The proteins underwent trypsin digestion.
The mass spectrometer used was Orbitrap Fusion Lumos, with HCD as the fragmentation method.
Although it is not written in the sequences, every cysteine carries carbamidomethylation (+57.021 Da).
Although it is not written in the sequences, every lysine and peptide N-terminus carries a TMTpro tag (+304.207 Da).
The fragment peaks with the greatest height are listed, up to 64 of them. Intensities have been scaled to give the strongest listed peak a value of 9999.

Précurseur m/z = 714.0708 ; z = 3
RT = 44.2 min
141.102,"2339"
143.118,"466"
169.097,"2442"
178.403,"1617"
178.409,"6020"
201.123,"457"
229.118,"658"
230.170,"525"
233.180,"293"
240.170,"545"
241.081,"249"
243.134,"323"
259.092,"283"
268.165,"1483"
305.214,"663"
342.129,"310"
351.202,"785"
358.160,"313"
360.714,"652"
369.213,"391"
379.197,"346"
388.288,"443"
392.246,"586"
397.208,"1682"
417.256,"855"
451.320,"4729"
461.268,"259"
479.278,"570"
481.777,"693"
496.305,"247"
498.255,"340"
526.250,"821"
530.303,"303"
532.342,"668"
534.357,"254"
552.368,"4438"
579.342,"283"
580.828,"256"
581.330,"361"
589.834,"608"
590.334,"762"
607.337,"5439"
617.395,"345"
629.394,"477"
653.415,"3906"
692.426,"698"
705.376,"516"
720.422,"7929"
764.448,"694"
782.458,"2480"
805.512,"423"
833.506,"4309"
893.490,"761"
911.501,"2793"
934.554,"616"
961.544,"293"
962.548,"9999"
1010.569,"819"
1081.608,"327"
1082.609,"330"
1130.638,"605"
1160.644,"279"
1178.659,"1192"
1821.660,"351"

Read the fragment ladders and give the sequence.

The 3+ precursor at m/z 714.0708 corresponds to a neutral mass of 2139.191 Da.

y series, read from the C-terminus, beginning at water plus a proton (19.018):
y1 451.320: +432.302 = K(+304.21)
y2 552.368: +101.048 = T
y3 653.415: +101.047 = T
y4 782.458: +129.043 = E
y5 911.501: +129.043 = E
y6 1010.569: +99.068 = V
y7 1081.608: +71.039 = A
y8 1178.659: +97.051 = P
The gap from the last y ion to the whole peptide (MH+) is 961.54, which corresponds to a gap, left open

Start at 1.007 (a proton) and follow the b series from the N-terminus:
b1 392.246: +391.239 = S with the terminal +304.21
b2 479.278: +87.032 = S
b3 607.337: +128.059 = Q
b4 720.422: +113.085 = L/I
b5 833.506: +113.084 = L/I
b6 962.548: +129.042 = E
b8 1130.638: +168.090 = a gap consistent with A + P

The match is the peptide SSQLLEPAVEETTK. Its calculated mass is 2139.192 Da. These steps cannot tell L from I.

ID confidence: 0.99
Peak assignments: 451.320 y1, 552.368 y2, 653.415 y3, 782.458 y4, 911.501 y5, 1010.569 y6, 1081.608 y7, 1178.659 y8, 589.834 y8^2+, 392.246 b1, 479.278 b2, 607.337 b3, 720.422 b4, 833.506 b5, 962.548 b6, 1130.638 b8, 534.357 y2-18, 764.448 y4-18, 893.490 y5-18, 1160.644 y8-18, 580.828 y8-18^2+, 461.268 b2-18, 579.342 a3, 692.426 a4, 805.512 a5, 934.554 a6, 141.102 int. PA-28, 169.097 int. PA, 201.123 int. VE-28, 229.118 int. VE, 241.081 int. EE-18, 243.134 int. LE, 259.092 int. EE, 268.165 int. PAV, 358.160 int. VEE, 397.208 int. EPAV, 526.250 int. PAVEE, 305.214 intact tag, 581.330 y8-18^2+ iso1, 590.334 y8^2+ iso1, 1082.609 y7 iso1